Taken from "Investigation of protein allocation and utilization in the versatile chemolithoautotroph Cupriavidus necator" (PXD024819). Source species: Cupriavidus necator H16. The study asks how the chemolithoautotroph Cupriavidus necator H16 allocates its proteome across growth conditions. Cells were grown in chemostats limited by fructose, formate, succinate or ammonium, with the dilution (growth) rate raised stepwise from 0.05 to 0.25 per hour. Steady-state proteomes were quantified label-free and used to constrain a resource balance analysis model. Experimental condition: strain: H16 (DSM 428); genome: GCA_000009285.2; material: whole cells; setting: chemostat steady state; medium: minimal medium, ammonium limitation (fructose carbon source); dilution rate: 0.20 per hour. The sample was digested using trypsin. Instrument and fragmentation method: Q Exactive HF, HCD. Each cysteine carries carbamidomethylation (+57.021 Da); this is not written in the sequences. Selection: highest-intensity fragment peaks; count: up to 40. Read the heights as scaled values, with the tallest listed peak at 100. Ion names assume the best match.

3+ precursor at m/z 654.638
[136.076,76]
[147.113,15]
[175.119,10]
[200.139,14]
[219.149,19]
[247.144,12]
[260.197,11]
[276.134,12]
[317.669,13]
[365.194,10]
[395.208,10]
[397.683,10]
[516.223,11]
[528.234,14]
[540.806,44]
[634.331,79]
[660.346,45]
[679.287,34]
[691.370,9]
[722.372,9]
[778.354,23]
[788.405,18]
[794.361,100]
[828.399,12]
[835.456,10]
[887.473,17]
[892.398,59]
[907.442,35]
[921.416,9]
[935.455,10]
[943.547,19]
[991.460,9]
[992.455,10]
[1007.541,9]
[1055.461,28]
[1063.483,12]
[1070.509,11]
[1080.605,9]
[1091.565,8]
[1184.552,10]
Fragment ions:
175.119 y1+ +R
634.331 y5+
317.669 y5++
794.361 y6+ +C
397.683 y6++
907.442 y7+ +I
1070.509 y8+ +Y
1184.552 y9+ +N
516.223 b4+
679.287 b5+ +Y
778.354 b6+ +V
892.398 b7+ +N
1055.461 b8+ +Y
528.234 b8++
828.399 b7-CH4SO+
991.460 b8-CH4SO+
276.134 int. QF
136.076 imm Y
992.455 b8-CH4SO+ iso1
ID: RM[Oxidation]PDYVNYICPQFSR
Match confidence: high, 99%
Mods: oxidation on M2
Elemental formula: C86H128N24O25S2
Calculated monoisotopic mass: 1960.8924 Da
Explained intensity: 63%
Precursor neutral mass: 1960.892 Da
Order not fixed by the main ion series: R1-D4, P11-S14